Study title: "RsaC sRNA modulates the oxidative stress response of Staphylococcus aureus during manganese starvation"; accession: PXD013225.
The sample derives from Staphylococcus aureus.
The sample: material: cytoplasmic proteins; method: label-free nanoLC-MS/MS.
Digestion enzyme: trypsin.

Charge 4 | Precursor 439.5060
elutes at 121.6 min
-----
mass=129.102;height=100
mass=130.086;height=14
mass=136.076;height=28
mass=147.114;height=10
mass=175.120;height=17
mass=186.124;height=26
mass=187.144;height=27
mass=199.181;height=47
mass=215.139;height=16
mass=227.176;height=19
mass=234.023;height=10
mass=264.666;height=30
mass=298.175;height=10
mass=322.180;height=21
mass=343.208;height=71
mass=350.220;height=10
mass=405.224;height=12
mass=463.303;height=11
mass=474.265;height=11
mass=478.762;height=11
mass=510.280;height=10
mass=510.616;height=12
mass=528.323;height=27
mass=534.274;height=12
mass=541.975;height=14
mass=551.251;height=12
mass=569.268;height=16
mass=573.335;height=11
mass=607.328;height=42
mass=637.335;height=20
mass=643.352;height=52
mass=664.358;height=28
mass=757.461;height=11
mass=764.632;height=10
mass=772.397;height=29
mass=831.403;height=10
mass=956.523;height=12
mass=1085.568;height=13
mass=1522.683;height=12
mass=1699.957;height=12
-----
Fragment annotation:
* 175.120 = y1
* 343.208 = y3
* 528.323 = y5
* 264.666 = y5++
* 643.352 = y6
* 322.180 = y6++
* 772.397 = y7
* 956.523 = y9
* 478.762 = y9++
* 1085.568 = y10
* 607.328 = y11++
* 405.224 = y11+++
* 510.280 = y14+++
* 227.176 = b2
* 534.274 = y10-H2O++
* 199.181 = a2
* 186.124 = int GK
* 187.144 = int LT-CO
* 215.139 = int LT
* 510.616 = y14+++ isotope
Candidate: ILTTIKEALEN(+0.98)GKPAR (high)
PTMs: deamidation on N11 | Calculated monoisotopic mass: 1753.9938 Da | Bond coverage: 9 of 15 | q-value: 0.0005 | Measured neutral mass: 1753.995 Da | Order not shown by the fragments: T3-I5, A8-L9, G12-K13, P14-A15